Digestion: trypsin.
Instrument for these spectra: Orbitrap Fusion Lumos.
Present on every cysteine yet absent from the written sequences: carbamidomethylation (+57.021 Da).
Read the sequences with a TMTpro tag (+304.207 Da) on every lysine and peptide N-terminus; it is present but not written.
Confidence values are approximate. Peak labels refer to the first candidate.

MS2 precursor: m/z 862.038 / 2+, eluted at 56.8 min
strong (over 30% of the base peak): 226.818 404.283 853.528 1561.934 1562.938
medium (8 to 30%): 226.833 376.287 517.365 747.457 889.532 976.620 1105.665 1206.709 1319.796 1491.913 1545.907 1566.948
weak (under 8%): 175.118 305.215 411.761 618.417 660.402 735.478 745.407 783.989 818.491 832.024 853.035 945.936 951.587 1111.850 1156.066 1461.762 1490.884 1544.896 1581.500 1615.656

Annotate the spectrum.
y(1) +R 175.118; y(4) +AGK 735.478; y(7) +AAV 976.620; y(8) +E 1105.665; y(9) +T 1206.709; y(10) +L 1319.796; y(10)++ 660.402; b(1) +V 404.283; b(2) +L 517.365; b(3) +T 618.417; b(4) +E 747.457; b(5) +A 818.491; b(6) +A 889.532; a(1) 376.287; parent-H2O++ 853.035; parent-NH3++ 853.528; whole tag 305.215

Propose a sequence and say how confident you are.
{"VLTEAAVAGKR": 0.99}